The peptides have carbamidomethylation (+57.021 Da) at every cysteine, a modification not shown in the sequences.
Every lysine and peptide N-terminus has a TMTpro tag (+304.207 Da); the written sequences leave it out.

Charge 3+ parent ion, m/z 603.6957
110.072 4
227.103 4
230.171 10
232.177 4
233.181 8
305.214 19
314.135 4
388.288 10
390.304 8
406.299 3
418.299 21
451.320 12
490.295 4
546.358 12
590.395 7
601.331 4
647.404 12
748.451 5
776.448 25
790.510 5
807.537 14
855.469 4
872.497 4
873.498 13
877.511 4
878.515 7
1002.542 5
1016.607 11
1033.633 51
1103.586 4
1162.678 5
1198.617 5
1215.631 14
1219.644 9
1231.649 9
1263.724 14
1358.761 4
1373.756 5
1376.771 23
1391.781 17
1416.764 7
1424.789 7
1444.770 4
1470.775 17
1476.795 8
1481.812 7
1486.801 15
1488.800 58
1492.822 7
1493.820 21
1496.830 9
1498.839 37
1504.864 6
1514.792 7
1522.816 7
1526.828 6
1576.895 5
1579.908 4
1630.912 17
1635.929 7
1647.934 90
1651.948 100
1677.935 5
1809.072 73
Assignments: y1 +K 451.32 | y4 +SIR 807.54 | y6 +PE 1033.63 | y7 +E 1162.68 | y8 +T 1263.72 | y9 +Q 1391.78 | b1 +L 418.30 | b2 +Q 546.36 | b3 +T 647.40 | b4 +E 776.45 | b5 +P 873.50 | b6 +E 1002.54 | b9 +SIR 1358.76 | y2-NH3 590.40 | y4-NH3 790.51 | y6-NH3 1016.61 | a1 390.30 | a4 748.45 | precursor 1809.07 | int. PES 314.14 | cleaved tag 305.21
Top candidate: LQTEPESIRK
Confidence in the match: high
Lower-ranked matches: none
Explained intensity: 36%
Protein match: Clathrin light chain (CLTA, A0A9F5MW10)
Protein's organism: Python bivittatus
Neutral mass: 1808.065 Da
Stretches of unproven order: S7-R9

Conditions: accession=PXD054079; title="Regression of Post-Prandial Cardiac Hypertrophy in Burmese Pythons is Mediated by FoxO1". The sample analysed here came from Python bivittatus. Recorded for this sample: material: heart ventricle tissue; mixed: pooled feeding timepoints (TMT multiplex). Digestion enzyme: trypsin. Data acquired on Q Exactive HF-X. Fragment m/z values are singly charged equivalents where a charge could be assigned, and as recorded otherwise.